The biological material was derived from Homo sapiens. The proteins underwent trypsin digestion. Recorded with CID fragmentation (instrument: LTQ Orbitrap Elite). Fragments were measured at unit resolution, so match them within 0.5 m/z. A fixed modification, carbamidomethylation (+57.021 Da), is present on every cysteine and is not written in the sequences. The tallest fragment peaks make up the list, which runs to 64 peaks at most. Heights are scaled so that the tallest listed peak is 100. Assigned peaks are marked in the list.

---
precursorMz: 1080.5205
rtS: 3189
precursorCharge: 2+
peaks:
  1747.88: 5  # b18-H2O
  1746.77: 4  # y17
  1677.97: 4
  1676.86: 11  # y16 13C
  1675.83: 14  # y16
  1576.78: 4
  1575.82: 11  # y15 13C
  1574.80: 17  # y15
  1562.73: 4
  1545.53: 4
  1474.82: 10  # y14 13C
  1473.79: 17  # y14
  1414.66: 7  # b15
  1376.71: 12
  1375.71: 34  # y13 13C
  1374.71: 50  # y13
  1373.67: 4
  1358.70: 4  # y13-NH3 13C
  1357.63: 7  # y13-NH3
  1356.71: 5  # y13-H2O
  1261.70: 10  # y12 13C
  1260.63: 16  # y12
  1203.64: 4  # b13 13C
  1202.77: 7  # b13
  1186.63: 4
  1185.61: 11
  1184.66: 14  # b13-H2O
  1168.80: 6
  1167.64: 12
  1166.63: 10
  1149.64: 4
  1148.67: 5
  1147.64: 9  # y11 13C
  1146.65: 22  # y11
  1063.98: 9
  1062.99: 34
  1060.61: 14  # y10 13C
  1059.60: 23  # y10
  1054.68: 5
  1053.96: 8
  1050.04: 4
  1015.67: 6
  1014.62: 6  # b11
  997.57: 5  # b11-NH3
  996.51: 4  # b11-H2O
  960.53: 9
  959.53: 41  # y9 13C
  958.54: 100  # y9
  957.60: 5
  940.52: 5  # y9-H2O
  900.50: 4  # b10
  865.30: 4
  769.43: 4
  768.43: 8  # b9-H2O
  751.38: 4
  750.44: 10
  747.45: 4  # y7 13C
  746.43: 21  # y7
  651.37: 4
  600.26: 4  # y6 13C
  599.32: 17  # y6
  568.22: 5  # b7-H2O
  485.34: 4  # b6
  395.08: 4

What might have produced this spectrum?
IGGDAATTVNNSTPDFGFGGQK(+6) [confident]

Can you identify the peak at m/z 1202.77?
The peak at m/z 1202.77 is the ion b13, which here means the first 13 residues (IGGDAATTVNNST), charge 1+.

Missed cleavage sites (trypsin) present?
None.